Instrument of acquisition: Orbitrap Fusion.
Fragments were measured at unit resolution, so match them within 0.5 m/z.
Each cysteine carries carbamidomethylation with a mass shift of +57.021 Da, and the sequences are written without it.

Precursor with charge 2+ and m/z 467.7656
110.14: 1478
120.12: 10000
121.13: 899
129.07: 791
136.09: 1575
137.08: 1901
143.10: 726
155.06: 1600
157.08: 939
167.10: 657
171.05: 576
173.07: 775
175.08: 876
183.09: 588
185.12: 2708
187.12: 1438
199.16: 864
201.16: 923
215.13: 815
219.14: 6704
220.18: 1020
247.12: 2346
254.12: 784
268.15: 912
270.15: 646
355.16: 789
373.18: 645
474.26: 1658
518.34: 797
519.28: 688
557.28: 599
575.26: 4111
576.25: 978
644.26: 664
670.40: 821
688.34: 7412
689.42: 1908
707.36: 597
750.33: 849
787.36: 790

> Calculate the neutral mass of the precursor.
The neutral mass is 933.517 Da, from (m/z − 1.00728) × 2.

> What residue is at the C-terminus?
It is arginine (R).

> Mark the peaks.
167.10 [y1-H2O], 185.12 [y1], 219.14 [a2], 247.12 [b2], 254.12 [y2-H2O], 355.16 [y3-H2O], 373.18 [y3], 474.26 [y4], 557.28 [y5-H2O], 575.26 [y5], 576.25 [y5 13C], 670.40 [y6-H2O], 688.34 [y6], 689.42 [y6 13C], 750.33 [b7], 787.36 [y7]

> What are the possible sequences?
FVITTTSR[Label:13C(6)15N(4)]
Est. probability: 99%

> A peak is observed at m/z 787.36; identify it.
The ion observed at m/z 787.36 is y7. It represents the last 7 residues (VITTTSR), charge 1+.

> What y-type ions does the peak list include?
y1, y3, y4, y5, y6 and y7.

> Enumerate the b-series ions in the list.
b2 and b7.

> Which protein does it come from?
Structural maintenance of chromosomes flexible hinge domain-containing protein 1 (SMCHD1, A6NHR9), residues 72 to 79.